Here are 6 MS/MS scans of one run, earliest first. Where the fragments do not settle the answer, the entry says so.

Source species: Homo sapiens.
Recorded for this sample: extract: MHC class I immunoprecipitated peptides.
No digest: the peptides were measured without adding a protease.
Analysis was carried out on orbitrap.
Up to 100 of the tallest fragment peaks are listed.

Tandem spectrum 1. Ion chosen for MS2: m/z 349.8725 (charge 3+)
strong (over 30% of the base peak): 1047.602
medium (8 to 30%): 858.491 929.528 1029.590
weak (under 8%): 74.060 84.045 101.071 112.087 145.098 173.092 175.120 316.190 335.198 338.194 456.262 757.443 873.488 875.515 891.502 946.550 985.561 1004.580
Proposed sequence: RTISTASRR
Estimated confidence: fairly high
Chemical formula: C41H78N18O14; Share of listed intensity explained: 64%; Cleavages seen: 2 of 8
Annotation: 74.060 imm(T), 112.087 imm(R-NH3), 175.120 y(1), 873.488 b(8), 891.502 y(8), 1047.602 prec

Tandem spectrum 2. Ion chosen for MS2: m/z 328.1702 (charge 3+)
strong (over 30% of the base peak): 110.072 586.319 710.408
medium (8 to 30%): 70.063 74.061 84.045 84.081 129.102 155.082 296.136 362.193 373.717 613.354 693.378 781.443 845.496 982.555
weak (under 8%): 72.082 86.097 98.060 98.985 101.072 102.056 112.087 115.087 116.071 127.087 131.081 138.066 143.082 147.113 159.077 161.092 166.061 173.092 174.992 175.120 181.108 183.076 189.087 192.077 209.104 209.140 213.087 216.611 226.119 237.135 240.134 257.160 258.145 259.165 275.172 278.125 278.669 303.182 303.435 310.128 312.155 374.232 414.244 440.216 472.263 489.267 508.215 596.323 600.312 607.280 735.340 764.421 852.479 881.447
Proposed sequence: TSAHPDVQK
Estimated confidence: high
Chemical formula: C41H67N13O15; Share of listed intensity explained: 39%; Cleavages seen: 7 of 8
Annotation: 70.063 imm(P), 72.082 imm(V), 74.061 y(1) 2+, 84.045 imm(Q-NH3), 84.081 imm(K-NH3), 101.072 imm(Q), 110.072 imm(H), 129.102 y(1)-H2O, 147.113 y(1), 161.092 a(2), 189.087 b(2), 257.160 y(2)-H2O, 258.145 y(2)-NH3, 275.172 y(2), 278.125 internal SAH-H2O, 296.136 internal SAH, 312.155 internal PDV, 362.193 y(6) 2+, 440.216 internal PDVQ, 489.267 y(4), 586.319 y(5), 881.447 y(8)

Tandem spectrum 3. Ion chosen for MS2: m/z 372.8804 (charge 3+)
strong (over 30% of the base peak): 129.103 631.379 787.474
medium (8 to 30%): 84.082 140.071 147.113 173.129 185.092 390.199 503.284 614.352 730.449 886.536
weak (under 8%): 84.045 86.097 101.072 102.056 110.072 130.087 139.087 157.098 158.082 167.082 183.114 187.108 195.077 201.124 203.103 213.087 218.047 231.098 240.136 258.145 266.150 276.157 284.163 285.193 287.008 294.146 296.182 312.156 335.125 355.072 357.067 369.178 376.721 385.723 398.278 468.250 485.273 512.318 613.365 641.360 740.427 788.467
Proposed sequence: ETVGVKINEK
Estimated confidence: high
Chemical formula: C48H85N13O17; Share of listed intensity explained: 87%; Cleavages seen: 8 of 9
Annotation: 84.045 imm(E-H2O), 84.082 imm(K-NH3), 86.097 imm(L/I), 102.056 a(1), 129.103 y(1)-H2O, 130.087 y(1)-NH3, 147.113 y(1), 157.098 internal VG, 173.129 internal TV-CO, 183.114 internal TV-H2O, 201.124 internal TV, 203.103 a(2), 213.087 b(2)-H2O, 231.098 b(2), 258.145 y(2)-H2O, 276.157 y(2), 285.193 internal GVK, 296.182 y(8) 3+, 312.156 b(3)-H2O, 369.178 b(4)-H2O, 385.723 y(7)-NH3 2+, 390.199 y(3), 398.278 internal GVKI, 468.250 b(5)-H2O, 485.273 y(4)-H2O, 503.284 y(4), 613.365 y(5)-H2O, 614.352 b(6), 631.379 y(5), 730.449 y(6), 787.474 y(7), 886.536 y(8)

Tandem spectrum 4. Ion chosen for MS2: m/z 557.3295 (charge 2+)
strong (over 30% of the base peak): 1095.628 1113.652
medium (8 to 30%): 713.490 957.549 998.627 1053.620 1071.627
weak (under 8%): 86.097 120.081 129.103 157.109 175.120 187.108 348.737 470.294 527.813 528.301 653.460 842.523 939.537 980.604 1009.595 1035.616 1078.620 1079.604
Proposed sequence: DVADLRRLR
Estimated confidence: medium
Annotation: 86.097 imm(L/I), 157.109 y(1)-H2O, 175.120 y(1), 187.108 a(2), 348.737 y(5)-NH3 2+, 713.490 y(5), 939.537 b(8), 980.604 y(8)-H2O, 998.627 y(8), 1113.652 prec

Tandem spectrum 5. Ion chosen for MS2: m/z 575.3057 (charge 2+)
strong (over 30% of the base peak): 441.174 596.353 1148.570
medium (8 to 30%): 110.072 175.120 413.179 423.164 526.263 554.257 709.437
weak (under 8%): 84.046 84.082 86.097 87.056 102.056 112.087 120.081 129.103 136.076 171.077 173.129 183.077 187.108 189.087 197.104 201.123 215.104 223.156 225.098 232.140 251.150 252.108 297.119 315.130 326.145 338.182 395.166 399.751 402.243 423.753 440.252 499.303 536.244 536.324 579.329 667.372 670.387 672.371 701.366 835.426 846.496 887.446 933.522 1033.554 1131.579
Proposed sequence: DTSHIPPLNR
Estimated confidence: high
Chemical formula: C49H80N16O16; Share of listed intensity explained: 70%; Cleavages seen: 7 of 9
Annotation: 86.097 imm(L/I), 87.056 imm(N), 110.072 imm(H), 112.087 imm(R-NH3), 175.120 y(1), 189.087 a(2), 197.104 internal SH-CO, 223.156 internal HI-CO, 225.098 internal SH, 251.150 internal HI, 326.145 internal TSH, 338.182 internal SHI, 402.243 y(3), 413.179 a(4), 423.164 b(4)-H2O, 423.753 y(7) 2+, 441.174 b(4), 499.303 y(4), 526.263 a(5), 536.244 b(5)-H2O, 554.257 b(5), 579.329 y(5)-NH3, 596.353 y(5), 709.437 y(6), 846.496 y(7), 933.522 y(8)

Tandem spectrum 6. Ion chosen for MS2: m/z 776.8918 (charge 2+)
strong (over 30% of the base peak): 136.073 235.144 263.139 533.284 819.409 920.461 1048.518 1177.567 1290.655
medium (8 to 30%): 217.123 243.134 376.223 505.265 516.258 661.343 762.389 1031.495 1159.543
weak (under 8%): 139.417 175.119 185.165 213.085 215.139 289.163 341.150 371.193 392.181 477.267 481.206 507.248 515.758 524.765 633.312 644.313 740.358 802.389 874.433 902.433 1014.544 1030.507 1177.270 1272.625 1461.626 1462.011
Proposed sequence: YVIEQTGTQPFNR
Estimated confidence: high
Chemical formula: C69H105N19O22; Share of listed intensity explained: 89%; Cleavages seen: 10 of 12
Annotation: 175.119 y(1), 215.139 internal IE-CO, 235.144 a(2), 243.134 internal IE, 263.139 b(2), 289.163 y(2), 371.193 internal IEQ, 376.223 b(3), 505.265 b(4), 515.758 y(9)-H2O 2+, 516.258 y(4)-NH3, 524.765 y(9) 2+, 533.284 y(4), 644.313 y(5)-NH3, 661.343 y(5), 762.389 y(6), 802.389 y(7)-NH3, 819.409 y(7), 874.433 b(8)-H2O, 920.461 y(8), 1030.507 y(9)-H2O, 1031.495 y(9)-NH3, 1048.518 y(9), 1159.543 y(10)-H2O, 1177.567 y(10), 1272.625 y(11)-H2O, 1290.655 y(11)